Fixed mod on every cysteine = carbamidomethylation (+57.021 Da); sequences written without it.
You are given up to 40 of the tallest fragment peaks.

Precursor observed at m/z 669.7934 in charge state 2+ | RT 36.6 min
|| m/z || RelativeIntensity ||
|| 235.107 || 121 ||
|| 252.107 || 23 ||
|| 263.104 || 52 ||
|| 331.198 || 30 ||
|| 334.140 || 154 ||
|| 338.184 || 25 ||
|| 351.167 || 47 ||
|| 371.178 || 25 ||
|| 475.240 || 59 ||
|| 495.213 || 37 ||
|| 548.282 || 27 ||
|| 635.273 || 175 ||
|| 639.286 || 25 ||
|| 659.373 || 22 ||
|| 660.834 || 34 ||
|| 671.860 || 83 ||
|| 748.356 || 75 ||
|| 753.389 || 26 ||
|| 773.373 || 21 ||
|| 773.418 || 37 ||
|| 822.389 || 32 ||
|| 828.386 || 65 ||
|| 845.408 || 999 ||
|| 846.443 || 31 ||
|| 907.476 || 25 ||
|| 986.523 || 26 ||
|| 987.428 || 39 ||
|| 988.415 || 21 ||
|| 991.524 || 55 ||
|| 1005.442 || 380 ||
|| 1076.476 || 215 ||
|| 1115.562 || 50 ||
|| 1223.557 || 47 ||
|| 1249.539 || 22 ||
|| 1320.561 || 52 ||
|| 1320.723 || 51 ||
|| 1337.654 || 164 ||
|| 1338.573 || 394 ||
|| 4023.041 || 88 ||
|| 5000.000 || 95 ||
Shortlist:
- DFACPLCHYR (99%)
Modified residues: only the fixed ones
Molecular formula: C58H83N17O16S2
Theoretical neutral mass: 1337.5645 Da
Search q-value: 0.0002
Observed mass: 1337.572 Da
Residues whose order the peaks leave open: Y9-R10
Peak assignments: a2 = 235.107, b2 = 263.104, b3 = 334.140, y2 = 338.184, int CPL = 371.178, y3 = 475.240, y4 = 635.273, y5 = 748.356, y6-NH3 = 828.386, y6 = 845.408, y7-NH3 = 988.415, y7 = 1005.442, y8 = 1076.476, y9 = 1223.557, p = 1338.573

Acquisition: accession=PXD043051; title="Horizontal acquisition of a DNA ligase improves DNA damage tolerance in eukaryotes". Material from Adineta vaga was analysed. Cleavage enzyme: trypsin. The measurements were made on timsTOF Pro.